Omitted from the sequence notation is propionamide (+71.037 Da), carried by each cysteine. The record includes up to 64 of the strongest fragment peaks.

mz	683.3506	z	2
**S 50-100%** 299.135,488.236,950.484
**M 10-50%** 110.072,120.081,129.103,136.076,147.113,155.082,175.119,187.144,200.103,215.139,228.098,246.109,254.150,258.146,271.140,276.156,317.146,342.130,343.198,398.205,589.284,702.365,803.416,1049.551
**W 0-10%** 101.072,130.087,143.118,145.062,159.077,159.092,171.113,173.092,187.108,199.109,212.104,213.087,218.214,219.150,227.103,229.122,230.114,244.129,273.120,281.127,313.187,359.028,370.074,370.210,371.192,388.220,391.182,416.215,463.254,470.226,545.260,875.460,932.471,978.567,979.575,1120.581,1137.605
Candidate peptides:
1. SGTAVFTLTPDEK [confident, 99%]
Modified residues: none; Calculated monoisotopic mass: 1364.6824 Da; Intensity explained: 73%; Backbone bonds with an ion: 11 of 12; Observed mass: 1364.687 Da
Fragment annotation:
immonium F 120.081
y1-H2O 129.103
y1-NH3 130.087
int. AV-CO 143.118
b2 145.062
y1 147.113
int. TA-H2O 155.082
int. GT 159.077
int. AV 171.113
int. TA 173.092
int. TL-CO 187.144
int. TP 199.109
int. GTA-H2O 212.104
int. PD 213.087
int. TL 215.139
b3-H2O 228.098
int. GTA 230.114
b3 246.109
y2-H2O 258.146
y2 276.156
b4-H2O 299.135
b4 317.146
int. PDE 342.130
a5 388.220
y3 391.182
b5-H2O 398.205
b5 416.215
int. FTLT 463.254
y4-H2O 470.226
y4 488.236
y5 589.284
y6 702.365
y7 803.416
y8-H2O 932.471
y8 950.484
y9 1049.551
y10 1120.581

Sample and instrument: Enzymatic digestion was performed using trypsin. Spectrometer: Q Exactive.